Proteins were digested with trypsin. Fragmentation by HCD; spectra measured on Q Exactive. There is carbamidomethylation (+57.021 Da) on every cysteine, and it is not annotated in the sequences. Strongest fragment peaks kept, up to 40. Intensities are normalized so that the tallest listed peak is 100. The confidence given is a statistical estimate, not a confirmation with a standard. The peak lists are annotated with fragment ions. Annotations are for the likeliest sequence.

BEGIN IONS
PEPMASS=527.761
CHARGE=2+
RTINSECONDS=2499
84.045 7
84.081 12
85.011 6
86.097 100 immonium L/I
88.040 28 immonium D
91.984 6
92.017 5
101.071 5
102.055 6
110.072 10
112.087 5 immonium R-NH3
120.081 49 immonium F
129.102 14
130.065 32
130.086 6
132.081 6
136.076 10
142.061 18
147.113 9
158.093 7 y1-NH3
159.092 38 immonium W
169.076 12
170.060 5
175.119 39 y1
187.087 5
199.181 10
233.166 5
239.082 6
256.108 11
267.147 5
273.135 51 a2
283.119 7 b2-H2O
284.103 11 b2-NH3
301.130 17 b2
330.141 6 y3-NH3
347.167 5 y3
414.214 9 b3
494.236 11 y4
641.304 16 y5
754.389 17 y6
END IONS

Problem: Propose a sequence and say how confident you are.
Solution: {"NWLFFGDR": "firm, 99%"}

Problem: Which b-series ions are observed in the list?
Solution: b2 and b3.

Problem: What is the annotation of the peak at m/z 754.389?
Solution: The peak at m/z 754.389 is assigned to y6, which represents the last 6 residues (LFFGDR), charge 1+.